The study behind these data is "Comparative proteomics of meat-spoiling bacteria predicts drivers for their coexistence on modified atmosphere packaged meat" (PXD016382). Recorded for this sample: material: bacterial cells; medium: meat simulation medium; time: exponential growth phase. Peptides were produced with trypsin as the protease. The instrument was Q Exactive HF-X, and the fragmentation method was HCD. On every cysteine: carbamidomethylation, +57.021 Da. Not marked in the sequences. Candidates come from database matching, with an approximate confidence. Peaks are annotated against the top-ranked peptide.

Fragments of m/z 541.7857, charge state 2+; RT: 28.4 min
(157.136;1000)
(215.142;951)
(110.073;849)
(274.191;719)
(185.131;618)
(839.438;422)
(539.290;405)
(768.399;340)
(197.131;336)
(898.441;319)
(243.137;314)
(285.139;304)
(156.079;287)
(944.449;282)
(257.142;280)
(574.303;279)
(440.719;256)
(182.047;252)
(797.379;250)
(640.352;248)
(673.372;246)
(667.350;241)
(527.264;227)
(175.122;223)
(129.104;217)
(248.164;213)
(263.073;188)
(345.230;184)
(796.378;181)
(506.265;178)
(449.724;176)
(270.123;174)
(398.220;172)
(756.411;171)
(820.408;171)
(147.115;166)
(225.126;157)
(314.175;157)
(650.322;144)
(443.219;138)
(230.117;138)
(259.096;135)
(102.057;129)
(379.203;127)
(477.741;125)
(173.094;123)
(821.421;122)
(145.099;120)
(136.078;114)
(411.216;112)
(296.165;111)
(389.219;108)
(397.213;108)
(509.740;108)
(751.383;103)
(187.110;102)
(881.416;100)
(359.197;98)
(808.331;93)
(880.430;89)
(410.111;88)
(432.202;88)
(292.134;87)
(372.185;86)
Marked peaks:
* 156.079 = y1 +H
* 270.123 = y2 +N
* 398.220 = y3 +K
* 527.264 = y4 +E
* 640.352 = y5 +I
* 898.441 = y7 +EE
* 449.724 = y7^2
* 506.265 = y8^2 +L
* 185.131 = b2 +AL
* 314.175 = b3 +E
* 443.219 = b4 +E
* 751.383 = y6-H2O
* 880.430 = y7-H2O
* 881.416 = y7-NH3
* 440.719 = y7-H2O^2
* 296.165 = b3-H2O
* 157.136 = a2
* 102.057 = immonium E
* 110.073 = immonium H
Possible peptides:
1. ALEEIEKNH, very high, 99%
Mods: none
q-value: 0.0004
Protein match: DUF1093 domain-containing protein (CKN69_01785, A0A2R7ZZC0)
Species: Carnobacterium divergens
Order taken from the database: none
Another precursor seems to contribute: ELATQYQTK, charge 2, m/z 541.29; its peaks: y1 147.115, b2 243.137, y2 248.164, y4 539.290, y5 667.350, y6 768.399, y7 839.438